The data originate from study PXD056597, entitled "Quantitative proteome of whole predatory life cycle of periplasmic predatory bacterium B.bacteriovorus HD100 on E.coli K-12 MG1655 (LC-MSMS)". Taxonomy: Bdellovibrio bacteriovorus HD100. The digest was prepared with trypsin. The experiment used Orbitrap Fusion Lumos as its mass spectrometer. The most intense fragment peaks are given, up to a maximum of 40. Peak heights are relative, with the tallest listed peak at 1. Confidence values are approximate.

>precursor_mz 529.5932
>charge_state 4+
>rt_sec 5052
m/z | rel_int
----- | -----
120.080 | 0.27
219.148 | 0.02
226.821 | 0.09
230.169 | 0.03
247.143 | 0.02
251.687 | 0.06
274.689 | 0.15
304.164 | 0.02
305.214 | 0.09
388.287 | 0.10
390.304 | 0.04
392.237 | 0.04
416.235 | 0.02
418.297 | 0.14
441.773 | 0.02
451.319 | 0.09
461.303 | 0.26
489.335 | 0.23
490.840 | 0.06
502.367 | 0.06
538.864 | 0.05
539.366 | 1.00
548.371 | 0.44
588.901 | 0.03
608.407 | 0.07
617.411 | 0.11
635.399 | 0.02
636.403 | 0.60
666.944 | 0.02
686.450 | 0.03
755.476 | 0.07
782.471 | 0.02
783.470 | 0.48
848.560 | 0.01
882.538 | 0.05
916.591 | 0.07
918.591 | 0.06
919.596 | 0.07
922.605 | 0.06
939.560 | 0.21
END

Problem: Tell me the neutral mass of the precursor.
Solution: Mass (neutral) 2114.344 Da, computed as (m/z − 1.00728) × 4.

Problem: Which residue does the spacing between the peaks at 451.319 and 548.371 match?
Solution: A gap of 97.052 fits proline (P), residue mass 97.053.

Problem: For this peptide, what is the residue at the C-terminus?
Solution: K (lysine).

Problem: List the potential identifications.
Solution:
- [TMTpro]-IAFFVGVPK[TMTpro]PK[TMTpro]: firm

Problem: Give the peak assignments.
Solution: 539.37 (y(4)(2+)); 636.40 (b(3)); 783.47 (b(4)); 548.37 (y(2)); 120.08 (immonium F); 489.34 (b(2)); 939.56 (b(6)); 274.69 (y(2)(2+)); 418.30 (b(1)); 617.41 (y(6)(2+)); 305.21 (tag ion); 451.32 (y(1)); 755.48 (a(4)); 608.41 (a(3)); 490.84 (y(3)(2+)); 882.54 (b(5)); 390.30 (a(1)); 686.45 (internal-GVPK[TMTpro]); 588.90 (y(5)(2+)); 666.94 (y(7)(2+)); 219.15 (internal-FV-CO); 304.16 (internal-FVG); 247.14 (internal-FV)